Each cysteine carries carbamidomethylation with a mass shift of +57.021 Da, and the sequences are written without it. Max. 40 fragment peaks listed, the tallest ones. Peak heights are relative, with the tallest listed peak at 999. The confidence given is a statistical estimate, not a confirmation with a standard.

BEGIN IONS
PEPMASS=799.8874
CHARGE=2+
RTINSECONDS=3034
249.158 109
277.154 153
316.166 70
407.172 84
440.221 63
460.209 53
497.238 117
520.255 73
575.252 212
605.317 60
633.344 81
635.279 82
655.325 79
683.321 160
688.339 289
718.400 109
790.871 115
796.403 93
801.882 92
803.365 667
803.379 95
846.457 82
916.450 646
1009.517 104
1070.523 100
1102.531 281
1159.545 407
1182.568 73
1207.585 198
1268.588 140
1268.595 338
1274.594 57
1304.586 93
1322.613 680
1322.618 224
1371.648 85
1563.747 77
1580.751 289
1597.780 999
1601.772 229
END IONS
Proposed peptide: YLYGWIDLNNDGR
Match confidence: 50%
Next best: YLYGWLDLNNDGR (50%)
I/L variants: identical fragment masses.
Peaks accounted for, assuming the first:
a2	249.158
b2	277.154
int. YGW	407.172
b3	440.221
b4	497.238
int. LYGW	520.255
y5	575.252
a5	655.325
b5	683.321
y6	688.339
parent-H2O(2+)	790.871
b6	796.403
y7	803.365
y8	916.450
y9	1102.531
y10	1159.545
y11-H2O	1304.586
y11	1322.613

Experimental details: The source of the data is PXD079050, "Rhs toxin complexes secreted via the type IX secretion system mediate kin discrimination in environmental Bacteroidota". The sample comes from Chryseobacterium nematophagum. Experimental condition: material: culture supernatant (secreted proteins); genotype: wild type; time: overnight culture; extract: TCA precipitation. Protease for the digest: trypsin. The mass spectrometer was timsTOF HT.